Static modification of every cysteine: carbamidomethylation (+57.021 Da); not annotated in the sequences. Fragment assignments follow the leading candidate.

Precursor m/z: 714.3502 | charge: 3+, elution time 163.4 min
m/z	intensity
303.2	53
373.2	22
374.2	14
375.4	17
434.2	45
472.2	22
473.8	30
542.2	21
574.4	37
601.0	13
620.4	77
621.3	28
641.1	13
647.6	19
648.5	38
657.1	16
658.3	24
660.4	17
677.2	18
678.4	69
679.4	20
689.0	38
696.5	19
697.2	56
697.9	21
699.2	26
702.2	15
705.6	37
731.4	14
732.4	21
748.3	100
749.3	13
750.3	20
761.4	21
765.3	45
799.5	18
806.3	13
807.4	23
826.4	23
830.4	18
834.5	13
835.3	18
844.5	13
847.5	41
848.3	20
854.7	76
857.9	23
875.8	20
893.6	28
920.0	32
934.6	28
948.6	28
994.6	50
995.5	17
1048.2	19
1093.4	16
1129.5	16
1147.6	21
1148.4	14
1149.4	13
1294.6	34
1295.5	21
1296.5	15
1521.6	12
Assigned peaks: 303.2 (y_2 +QR); 434.2 (y_3 +M); 620.4 (y_4 +W); 748.3 (y_5 +Q); 847.5 (y_6 +V); 994.6 (y_7 +F); 1093.4 (y_8 +V); 689.0 (y_11 2+ +PAD); 732.4 (y_12 2+ +S); 806.3 (y_13 2+ +F); 834.5 (y_14 2+ +G); 934.6 (y_16 2+ +VT); 373.2 (b_3 +CLV); 678.4 (b_6 +TGF); 765.3 (b_7 +S); 1147.6 (b_11); 574.4 (b_11 2+); 1294.6 (b_12 +F); 697.2 (b_13 2+ +V); 1521.6 (b_14 +Q); 761.4 (b_14 2+); 854.7 (b_15 2+ +W); 920.0 (b_16 2+ +M); 830.4 (y_6-NH3); 844.5 (b_8-H2O); 1129.5 (b_11-H2O); 621.3 (y_4 iso1); 679.4 (b_6 iso1); 749.3 (y_5 iso1); 848.3 (y_6 iso1); 995.5 (y_7 iso1); 1148.4 (b_11 iso1); 1295.5 (b_12 iso1)
Call: CLVTGFSPADVFVQWMQR (confidence 0.99)
Chemical formula: C97H145N25O26S2
Share of listed intensity explained: 63%
Backbone bonds with an ion: 13 of 17

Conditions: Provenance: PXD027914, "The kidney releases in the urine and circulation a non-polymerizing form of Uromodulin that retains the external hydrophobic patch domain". Sample species: Homo sapiens. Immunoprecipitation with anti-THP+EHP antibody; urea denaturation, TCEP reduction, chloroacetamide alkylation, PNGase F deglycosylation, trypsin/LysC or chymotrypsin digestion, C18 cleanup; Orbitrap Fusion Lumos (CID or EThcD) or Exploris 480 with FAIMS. Sample details: method: Orbitrap Fusion Lumos, trypsin digest, CID. The protease used was trypsin. The method of fragmentation was CID. Fragments were measured at unit resolution, so match them within 0.5 m/z.